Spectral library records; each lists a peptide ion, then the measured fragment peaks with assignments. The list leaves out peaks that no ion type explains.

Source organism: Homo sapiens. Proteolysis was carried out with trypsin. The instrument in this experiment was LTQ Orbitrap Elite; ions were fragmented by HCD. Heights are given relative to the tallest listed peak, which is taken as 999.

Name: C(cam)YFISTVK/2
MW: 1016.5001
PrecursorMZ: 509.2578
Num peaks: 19
120.081 192 immonium F
129.102 391 y1-H2O
130.086 134 y1-NH3
133.043 266 a1
136.076 143 immonium Y
147.112 218 y1
233.164 88 internal-FI-CO
246.182 102 y2
261.159 95 internal-FI
296.106 999 a2
311.140 38 internal-YF
324.101 161 b2
347.229 72 y3
434.262 320 y4
471.168 117 b3
500.251 48 p-H2O^2
547.345 251 y5
694.411 486 y6
857.474 119 y7
Probability: 99%

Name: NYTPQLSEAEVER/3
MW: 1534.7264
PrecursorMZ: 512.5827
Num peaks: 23
136.076 265 immonium Y
175.118 362 y1
198.123 85 internal-PQ-CO
226.118 546 internal-PQ
250.118 307 a2
261.087 84 b2-NH3
278.113 407 b2
287.134 79 y2-NH3
304.161 196 y2
327.164 80 internal-TPQ
339.202 176 internal-PQL
379.159 295 b3
403.230 402 y3
514.262 108 y4-H2O
532.271 497 y4
570.782 80 y10-NH3^2
586.260 105 b5-H2O
603.308 999 y5
714.344 122 y6-H2O
732.351 541 y6
801.380 117 y7-H2O
819.383 819 y7
932.466 263 y8
Probability: 99%

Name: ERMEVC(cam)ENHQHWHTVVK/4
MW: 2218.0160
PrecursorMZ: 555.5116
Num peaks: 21
129.102 810 y1-H2O
130.086 693 y1-NH3
133.043 455 immonium C(cam)
147.112 596 y1
159.092 483 immonium W
246.181 178 y2
446.297 328 y4
546.234 999 b4
565.336 171 y5-H2O
583.357 308 y5
591.916 169 b13^3
593.231 163 b9^2
625.586 250 b14^3
645.303 494 b5
657.269 420 b10^2
707.861 238 y11^2
725.803 356 b11^2
805.339 258 b6
818.847 220 b12^2
934.380 207 b7
1313.530 190 b10
Probability: 99%

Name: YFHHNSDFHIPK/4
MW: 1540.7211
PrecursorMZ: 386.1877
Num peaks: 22
120.081 383 immonium F
129.102 189 y1-H2O
130.086 93 y1-NH3
136.076 999 immonium Y
147.113 145 y1
226.155 83 y2-H2O
244.165 387 y2
247.658 56 y4^2
251.150 42 internal-HI
252.108 35 internal-HN
257.138 48 internal-FH-CO
275.124 46 internal-HH
283.144 92 a2
285.135 184 internal-FH
321.190 45 y5^2
357.252 62 y3
398.217 43 internal-FHI
411.203 42 y10^3
442.666 35 b7-NH3^2
448.195 31 b3
451.182 36 b7^2
454.166 72 internal-HNSD
Probability: 99%

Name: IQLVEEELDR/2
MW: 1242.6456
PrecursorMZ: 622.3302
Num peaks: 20
175.119 198 y1
185.164 52 internal-LV-CO
213.159 28 internal-LV
214.155 85 a2
225.123 160 b2-NH3
242.150 641 b2
290.146 25 y2
341.219 26 internal-QLV
355.233 147 b3
403.228 57 y3
532.273 87 y4
556.783 137 y9-H2O^2
643.301 22 y5-H2O
661.313 210 y5
772.344 57 y6-H2O
790.357 422 y6
889.426 553 y7
1002.509 999 y8
1113.543 143 y9-NH3
1130.569 67 y9
Probability: 99%